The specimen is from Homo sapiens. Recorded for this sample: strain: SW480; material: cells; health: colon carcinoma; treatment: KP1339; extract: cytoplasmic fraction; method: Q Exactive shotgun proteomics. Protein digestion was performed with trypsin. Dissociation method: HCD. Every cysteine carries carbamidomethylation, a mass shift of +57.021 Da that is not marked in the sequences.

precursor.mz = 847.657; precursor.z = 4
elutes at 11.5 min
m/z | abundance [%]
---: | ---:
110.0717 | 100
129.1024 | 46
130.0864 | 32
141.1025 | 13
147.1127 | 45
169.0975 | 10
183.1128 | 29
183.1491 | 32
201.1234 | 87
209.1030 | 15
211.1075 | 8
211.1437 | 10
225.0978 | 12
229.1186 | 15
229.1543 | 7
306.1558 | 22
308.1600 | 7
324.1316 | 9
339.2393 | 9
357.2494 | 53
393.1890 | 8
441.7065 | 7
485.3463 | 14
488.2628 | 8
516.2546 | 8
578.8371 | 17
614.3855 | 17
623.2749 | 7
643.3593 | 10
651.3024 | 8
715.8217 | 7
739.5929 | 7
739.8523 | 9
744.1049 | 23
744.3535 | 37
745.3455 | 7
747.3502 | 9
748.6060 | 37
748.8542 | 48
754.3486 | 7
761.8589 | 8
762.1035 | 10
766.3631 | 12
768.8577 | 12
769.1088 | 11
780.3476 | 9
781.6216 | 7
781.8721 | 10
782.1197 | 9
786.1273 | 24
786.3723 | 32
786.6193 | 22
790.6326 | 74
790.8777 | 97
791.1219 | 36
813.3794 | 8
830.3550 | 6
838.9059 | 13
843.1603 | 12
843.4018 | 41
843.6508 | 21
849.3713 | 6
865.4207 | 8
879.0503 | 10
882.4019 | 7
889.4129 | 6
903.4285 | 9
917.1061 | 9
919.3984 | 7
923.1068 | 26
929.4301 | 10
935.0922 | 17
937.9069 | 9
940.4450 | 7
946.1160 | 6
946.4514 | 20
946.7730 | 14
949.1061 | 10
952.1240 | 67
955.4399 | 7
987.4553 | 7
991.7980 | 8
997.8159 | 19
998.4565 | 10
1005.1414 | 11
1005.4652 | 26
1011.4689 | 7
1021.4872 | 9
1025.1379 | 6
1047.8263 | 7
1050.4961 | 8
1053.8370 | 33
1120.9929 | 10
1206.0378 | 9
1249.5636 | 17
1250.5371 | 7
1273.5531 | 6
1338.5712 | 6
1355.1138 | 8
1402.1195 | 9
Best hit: EVPAHSTEVGRDHNEEEGEETGLRDEKPIK
Match confidence: 0.90
Also possible: none close
Calculated mass: 3386.5975 Da
Explained intensity: 54%
Protein: Leucine-rich repeat flightless-interacting protein 1 (LRRFIP1, Q32MZ4)
Position in protein: 486-515
Precursor neutral mass: 3386.599 Da
Annotated peaks: 110.0717 -> immonium H, 129.1024 -> y1-18, 130.0864 -> y1-17, 147.1127 -> y1, 201.1234 -> a2, 211.1075 -> b2-18, 229.1186 -> b2, 306.1558 -> internal PAH, 308.1600 -> b3-18, 339.2393 -> y3-18, 357.2494 -> y3, 393.1890 -> internal PAHS, 485.3463 -> y4, 516.2546 -> b5-18, 578.8371 -> y10^2, 614.3855 -> y5, 623.2749 -> internal PAHSTE, 643.3593 -> y11^2, 766.3631 -> y27^4, 790.6326 -> y28^4, 790.8777 -> y28^4 isotope, 791.1219 -> y28^4 2nd isotope, 813.3794 -> y21^3, 843.1603 -> parent-18^4, 843.4018 -> parent-17^4, 843.6508 -> parent-17^4 isotope, 865.4207 -> y15^2, 889.4129 -> y23^3, 923.1068 -> y24^3, 952.1240 -> y25^3, 997.8159 -> y26^3, 1021.4872 -> y27^3, 1053.8370 -> y28^3